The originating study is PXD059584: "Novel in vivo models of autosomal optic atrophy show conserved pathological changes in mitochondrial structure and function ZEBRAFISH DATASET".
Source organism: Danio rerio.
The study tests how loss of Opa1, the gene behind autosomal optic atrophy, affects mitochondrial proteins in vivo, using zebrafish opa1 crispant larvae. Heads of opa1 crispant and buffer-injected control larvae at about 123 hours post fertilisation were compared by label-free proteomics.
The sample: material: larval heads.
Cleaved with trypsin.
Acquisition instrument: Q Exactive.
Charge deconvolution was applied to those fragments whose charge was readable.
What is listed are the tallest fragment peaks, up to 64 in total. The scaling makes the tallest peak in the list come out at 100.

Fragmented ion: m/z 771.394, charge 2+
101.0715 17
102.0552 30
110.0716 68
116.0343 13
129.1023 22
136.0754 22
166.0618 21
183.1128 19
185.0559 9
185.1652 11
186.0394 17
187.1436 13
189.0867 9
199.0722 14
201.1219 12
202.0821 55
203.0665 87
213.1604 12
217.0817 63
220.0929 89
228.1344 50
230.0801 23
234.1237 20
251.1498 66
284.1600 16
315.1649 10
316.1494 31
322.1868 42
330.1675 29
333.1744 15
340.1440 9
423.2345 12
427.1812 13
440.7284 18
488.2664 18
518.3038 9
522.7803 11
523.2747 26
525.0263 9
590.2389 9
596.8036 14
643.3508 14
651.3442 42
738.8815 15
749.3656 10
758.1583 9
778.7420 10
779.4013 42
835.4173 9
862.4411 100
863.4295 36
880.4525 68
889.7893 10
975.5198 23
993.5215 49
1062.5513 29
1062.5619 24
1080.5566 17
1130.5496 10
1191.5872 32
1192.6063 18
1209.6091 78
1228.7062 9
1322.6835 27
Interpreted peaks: 220.0929 [y2 +NS], 333.1744 [y3 +L], 251.1498 [b2 +IH], 322.1868 [b3 +A], 423.2345 [b4 +T], 651.3442 [b6 +LD], 779.4013 [b7 +Q], 880.4525 [b8 +T], 440.7284 [b8²⁺], 1080.5566 [b10 +LS], 1209.6091 [b11 +E], 1322.6835 [b12 +L], 202.0821 [y2-H2O], 203.0665 [y2-NH3], 315.1649 [y3-H2O], 316.1494 [y3-NH3], 518.3038 [b5-H2O], 862.4411 [b8-H2O], 863.4295 [b8-NH3], 975.5198 [b9-H2O], 488.2664 [b9-H2O²⁺], 1062.5619 [b10-H2O], 1191.5872 [b11-H2O], 183.1128 [internal LS-H2O], 189.0867 [internal SE-CO], 199.0722 [internal SE-H2O], 201.1219 [internal LS], 217.0817 [internal SE], 228.1344 [internal LN], 330.1675 [internal TLD], 101.0715 [immonium Q], 102.0552 [immonium E], 110.0716 [immonium H]
ID: IHATLDQTLSELNS
P(correct): 99%
Modifications: none; Formula: C65H108N18O25; From protein: Tropomyosin 3 (tpm3, A0A2R8Q650); Protein's organism: Danio rerio; Termini: one end was not made by the enzyme; Order not fixed by the main ion series: I1-H2, L5-D6, L9-S10, N13-S14